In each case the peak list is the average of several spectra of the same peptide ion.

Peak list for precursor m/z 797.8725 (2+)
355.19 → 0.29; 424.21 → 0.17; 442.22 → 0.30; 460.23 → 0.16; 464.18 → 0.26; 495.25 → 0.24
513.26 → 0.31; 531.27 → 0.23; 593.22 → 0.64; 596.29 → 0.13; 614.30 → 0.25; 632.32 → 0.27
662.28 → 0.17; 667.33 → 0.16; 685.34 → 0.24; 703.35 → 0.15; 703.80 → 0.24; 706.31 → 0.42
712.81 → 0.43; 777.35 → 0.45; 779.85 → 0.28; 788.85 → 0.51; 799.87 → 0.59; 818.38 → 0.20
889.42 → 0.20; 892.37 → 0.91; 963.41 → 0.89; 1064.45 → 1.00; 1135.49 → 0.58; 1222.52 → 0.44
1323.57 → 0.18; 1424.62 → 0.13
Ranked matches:
* AVTTSATADAIEEC[+57.0215]R: high
PTMs: carbamidomethylation on C14
Formula: C63H107N19O27S
Intensity explained: 86%
Backbone bonds with an ion: 11 of 14
Stretches of unproven order: A1-V2, E13-R15
Matched peaks:
355.19,b4-H2O+
442.22,b5-H2O+
460.23,b5+
464.18,y3+
513.26,b6-H2O+
531.27,b6+
593.22,y4+
614.30,b7-H2O+
632.32,b7+
662.28,y12++
685.34,b8-H2O+
703.35,b8+
703.80,y13-H2O++
706.31,y5+
712.81,y13++
777.35,y6+
788.85,prec-H2O++
818.38,b9+
889.42,b10+
892.37,y7+
963.41,y8+
1064.45,y9+
1135.49,y10+
1222.52,y11+
1323.57,y12+
1424.62,y13+

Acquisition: The sample was prepared from Zea mays. For these spectra the fragmentation method was CID.